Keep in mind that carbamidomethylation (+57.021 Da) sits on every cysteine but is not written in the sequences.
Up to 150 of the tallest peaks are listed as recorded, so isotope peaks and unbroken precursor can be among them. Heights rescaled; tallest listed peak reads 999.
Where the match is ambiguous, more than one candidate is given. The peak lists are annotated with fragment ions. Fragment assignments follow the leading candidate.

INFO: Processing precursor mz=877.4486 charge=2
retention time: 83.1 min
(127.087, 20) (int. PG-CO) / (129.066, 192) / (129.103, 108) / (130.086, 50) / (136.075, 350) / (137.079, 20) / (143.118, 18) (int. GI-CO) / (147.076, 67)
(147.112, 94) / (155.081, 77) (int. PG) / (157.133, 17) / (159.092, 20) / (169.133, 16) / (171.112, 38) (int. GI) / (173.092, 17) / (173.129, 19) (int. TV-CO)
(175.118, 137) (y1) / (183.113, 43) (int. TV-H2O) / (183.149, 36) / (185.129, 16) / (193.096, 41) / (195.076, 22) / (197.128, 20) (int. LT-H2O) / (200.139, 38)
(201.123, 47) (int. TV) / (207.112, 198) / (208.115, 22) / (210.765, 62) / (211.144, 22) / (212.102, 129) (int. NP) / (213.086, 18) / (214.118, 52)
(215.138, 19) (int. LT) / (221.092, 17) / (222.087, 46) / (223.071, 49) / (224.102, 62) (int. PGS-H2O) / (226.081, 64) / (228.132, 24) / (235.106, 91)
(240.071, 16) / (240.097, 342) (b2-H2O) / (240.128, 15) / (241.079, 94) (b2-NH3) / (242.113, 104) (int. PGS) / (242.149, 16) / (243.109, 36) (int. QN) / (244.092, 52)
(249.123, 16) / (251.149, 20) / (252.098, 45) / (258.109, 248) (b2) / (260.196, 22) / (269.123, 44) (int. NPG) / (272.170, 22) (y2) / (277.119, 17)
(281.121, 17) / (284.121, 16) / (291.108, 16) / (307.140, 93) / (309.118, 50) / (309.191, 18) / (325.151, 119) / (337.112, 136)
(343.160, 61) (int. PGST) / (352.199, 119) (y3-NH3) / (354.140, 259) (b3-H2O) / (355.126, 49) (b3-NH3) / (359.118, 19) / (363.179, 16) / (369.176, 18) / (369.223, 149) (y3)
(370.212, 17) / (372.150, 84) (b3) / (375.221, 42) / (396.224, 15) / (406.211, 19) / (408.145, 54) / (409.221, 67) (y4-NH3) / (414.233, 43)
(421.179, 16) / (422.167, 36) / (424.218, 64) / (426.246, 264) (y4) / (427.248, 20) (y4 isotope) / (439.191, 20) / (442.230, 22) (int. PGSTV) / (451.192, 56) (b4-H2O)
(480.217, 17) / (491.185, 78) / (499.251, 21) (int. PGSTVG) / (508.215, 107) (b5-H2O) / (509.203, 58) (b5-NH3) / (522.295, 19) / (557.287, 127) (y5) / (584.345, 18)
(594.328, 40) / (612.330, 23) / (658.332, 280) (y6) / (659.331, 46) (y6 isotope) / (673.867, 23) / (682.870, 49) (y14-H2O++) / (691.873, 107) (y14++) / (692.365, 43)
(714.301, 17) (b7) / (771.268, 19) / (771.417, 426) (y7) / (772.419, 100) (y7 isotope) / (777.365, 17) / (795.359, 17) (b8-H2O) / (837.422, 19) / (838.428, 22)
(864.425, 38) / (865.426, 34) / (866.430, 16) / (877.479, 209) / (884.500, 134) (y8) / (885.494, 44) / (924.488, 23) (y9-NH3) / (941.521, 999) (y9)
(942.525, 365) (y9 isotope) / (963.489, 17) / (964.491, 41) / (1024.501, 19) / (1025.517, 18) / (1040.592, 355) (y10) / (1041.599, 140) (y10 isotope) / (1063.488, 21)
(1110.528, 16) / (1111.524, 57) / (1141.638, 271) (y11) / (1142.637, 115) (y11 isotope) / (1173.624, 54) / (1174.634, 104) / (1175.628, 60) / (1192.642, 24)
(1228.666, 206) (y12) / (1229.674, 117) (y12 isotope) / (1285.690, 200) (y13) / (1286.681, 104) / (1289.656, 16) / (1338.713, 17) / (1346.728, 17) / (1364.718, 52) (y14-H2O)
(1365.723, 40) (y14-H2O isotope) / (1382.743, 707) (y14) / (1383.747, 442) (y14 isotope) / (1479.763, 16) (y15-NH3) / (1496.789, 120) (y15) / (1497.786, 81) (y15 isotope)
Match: EQNPGSTVGILTMGPPR
Conf.: very high, 99%
Modifications: none
Chemical formula: C74H124N22O25S
Bonds covered: 15 of 16
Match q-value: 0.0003

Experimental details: Recorded for this sample: organism: human gut metagenome; material: feces. Digestion enzyme: trypsin. Spectra from Q Exactive HF.